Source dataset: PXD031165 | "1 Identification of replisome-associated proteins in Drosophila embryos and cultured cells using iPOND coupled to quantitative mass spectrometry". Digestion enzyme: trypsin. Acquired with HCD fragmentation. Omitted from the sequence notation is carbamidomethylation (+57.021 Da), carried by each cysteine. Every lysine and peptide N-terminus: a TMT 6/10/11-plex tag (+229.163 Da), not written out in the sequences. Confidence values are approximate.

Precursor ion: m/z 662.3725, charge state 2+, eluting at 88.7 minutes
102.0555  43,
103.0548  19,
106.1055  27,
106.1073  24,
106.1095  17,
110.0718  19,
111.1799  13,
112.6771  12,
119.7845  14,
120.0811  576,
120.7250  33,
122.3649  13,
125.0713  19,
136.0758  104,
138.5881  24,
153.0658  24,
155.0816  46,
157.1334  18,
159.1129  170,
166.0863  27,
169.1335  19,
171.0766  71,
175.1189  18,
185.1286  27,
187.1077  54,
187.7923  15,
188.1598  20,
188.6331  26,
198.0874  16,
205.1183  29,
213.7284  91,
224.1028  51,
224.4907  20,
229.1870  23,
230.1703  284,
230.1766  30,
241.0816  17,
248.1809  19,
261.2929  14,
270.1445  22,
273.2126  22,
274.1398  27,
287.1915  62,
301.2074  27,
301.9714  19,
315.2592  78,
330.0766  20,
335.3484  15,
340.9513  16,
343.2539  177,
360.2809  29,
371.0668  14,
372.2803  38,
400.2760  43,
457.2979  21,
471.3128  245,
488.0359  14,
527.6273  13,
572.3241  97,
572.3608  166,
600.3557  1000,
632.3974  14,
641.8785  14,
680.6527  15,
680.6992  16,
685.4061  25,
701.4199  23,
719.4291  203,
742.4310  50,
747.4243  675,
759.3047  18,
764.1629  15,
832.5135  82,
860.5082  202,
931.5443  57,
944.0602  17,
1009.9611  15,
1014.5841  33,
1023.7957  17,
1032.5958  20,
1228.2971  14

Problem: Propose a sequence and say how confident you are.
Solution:
1. LQEFLATSVS [confident, 99%]

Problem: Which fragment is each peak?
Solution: E immonium (102.0555); F immonium (120.0811); int(LA-CO) (157.1334); int(LA) (185.1286); y2-H2O (187.1077); y2 (205.1183); tag ion (230.1703); y3-H2O (274.1398); a1 (315.2592); b1 (343.2539); b2 (471.3128); a3 (572.3608); b3 (600.3557); a4 (719.4291); b4 (747.4243); a5 (832.5135); b5 (860.5082); b6 (931.5443); b7-H2O (1014.5841); b7 (1032.5958)

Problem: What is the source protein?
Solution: ENL/AF9-related, isoform B (ear, A0A0B4KG69), residues 922 to 931.

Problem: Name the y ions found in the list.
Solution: y2.

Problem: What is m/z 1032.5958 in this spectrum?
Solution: m/z 1032.5958 is b7: the first 7 residues (LQEFLAT), charge 1+.

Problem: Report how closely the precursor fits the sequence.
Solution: A theoretical m/z of 662.3715 puts the error at +1.5 ppm.